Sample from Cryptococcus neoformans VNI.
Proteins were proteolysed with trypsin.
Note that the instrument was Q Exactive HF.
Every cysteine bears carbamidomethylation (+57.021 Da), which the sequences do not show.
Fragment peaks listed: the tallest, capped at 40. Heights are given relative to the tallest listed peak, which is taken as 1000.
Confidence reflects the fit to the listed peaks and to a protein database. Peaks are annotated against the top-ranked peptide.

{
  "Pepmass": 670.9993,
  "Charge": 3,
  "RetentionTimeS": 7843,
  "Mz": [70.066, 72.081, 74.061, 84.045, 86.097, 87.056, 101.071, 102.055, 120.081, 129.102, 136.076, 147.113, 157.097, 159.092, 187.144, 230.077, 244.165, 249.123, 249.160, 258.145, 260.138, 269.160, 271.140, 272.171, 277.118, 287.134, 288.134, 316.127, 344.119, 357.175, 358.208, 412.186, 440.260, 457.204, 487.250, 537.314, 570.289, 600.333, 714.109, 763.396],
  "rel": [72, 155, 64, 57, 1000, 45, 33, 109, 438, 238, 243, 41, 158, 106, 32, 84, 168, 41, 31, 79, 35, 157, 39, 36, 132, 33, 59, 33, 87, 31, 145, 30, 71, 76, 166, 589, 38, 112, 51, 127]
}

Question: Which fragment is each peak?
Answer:
147.113  y1 +K
74.061  y1^2
244.165  y2 +P
358.208  y3 +N
487.250  y4 +E
600.333  y5 +L
763.396  y6 +Y
157.097  b2 +GV
258.145  b3 +T
129.102  a2
249.123  internal FE-CO
260.138  internal TW-CO
277.118  internal FE
287.134  internal GQT
288.134  internal TW
316.127  internal WE
357.175  internal LEN
70.066  immonium P
72.081  immonium V
84.045  immonium E-H2O
86.097  immonium L/I
87.056  immonium N
101.071  immonium Q
102.055  immonium E
120.081  immonium F
136.076  immonium Y
159.092  immonium W

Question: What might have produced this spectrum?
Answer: {"GVTWEGQTLFEYLENPK": "99%"}

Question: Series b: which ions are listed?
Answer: b2 and b3.

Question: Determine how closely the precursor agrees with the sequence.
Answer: The calculated m/z comes out at 670.9984, for an error of +1.3 ppm.

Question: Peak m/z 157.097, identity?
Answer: Peak m/z 157.097 -> b2: the first 2 residues (GV), charge 1+.